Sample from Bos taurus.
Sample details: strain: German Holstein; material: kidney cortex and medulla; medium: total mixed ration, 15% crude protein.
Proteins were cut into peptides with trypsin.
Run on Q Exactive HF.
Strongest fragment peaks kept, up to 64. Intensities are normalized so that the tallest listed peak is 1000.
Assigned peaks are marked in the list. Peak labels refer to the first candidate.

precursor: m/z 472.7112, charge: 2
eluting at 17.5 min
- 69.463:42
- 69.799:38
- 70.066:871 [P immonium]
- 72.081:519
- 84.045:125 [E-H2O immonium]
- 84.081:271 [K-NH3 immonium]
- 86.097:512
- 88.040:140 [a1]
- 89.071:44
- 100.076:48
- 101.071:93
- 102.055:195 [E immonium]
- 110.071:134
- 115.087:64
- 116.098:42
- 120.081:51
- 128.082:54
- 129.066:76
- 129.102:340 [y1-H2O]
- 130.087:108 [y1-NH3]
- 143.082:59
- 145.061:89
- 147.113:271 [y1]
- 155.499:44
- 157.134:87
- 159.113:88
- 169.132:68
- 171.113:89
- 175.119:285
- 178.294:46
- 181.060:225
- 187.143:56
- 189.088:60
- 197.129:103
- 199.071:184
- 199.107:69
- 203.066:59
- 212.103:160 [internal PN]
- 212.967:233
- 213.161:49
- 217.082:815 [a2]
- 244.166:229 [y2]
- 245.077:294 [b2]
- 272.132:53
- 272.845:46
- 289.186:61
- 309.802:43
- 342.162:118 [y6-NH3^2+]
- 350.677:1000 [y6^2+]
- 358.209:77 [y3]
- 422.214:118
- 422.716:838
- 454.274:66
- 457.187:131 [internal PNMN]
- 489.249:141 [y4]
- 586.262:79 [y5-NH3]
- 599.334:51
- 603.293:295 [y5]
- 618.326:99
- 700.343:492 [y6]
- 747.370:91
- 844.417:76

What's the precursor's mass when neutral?
943.408 Da. Working: subtract the proton mass 1.00728 from the m/z, then multiply by 2.

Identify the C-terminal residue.
That is lysine (K).

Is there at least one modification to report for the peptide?
No, nothing to report.

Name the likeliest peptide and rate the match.
DEPNMNPK
Conf.: almost certain, 99%

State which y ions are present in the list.
y1, y2, y3, y4, y5 and y6.

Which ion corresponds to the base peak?
That peak, m/z 350.677, is y6^2+: the last 6 residues (PNMNPK), charge 2+.

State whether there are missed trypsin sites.
The peptide contains none.